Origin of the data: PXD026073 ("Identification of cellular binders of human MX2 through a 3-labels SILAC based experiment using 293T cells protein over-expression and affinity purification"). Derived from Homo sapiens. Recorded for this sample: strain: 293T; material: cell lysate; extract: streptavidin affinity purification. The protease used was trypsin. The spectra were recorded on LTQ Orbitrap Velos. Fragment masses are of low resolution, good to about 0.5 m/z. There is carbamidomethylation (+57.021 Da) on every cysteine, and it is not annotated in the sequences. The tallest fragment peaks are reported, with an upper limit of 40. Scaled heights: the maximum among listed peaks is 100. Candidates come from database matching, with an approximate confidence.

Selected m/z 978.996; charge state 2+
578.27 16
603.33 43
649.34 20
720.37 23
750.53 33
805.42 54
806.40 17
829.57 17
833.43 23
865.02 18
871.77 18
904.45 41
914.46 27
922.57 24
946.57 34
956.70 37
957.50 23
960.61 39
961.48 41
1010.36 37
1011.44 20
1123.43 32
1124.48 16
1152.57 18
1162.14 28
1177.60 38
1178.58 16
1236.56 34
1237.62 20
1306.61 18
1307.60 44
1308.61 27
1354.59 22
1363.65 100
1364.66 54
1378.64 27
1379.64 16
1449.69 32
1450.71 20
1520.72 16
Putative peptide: ITNEK(+8)GECIVSDFTIGR(+10) [99%]
Chemical formula: C70[13C]12H135N17[15N]6O29S; Matched intensity: 40%; Bond coverage: 8 of 16; Protein's organism: Homo sapiens
Ions assigned:
603.33 → y5
805.42 → y7
904.45 → y8
1177.60 → y10
1306.61 → y11
1363.65 → y12
750.53 → y13++
922.57 → y16++
1152.57 → b10
1354.59 → b12
806.40 → y7 isotope
1178.58 → y10 isotope
1364.66 → y12 isotope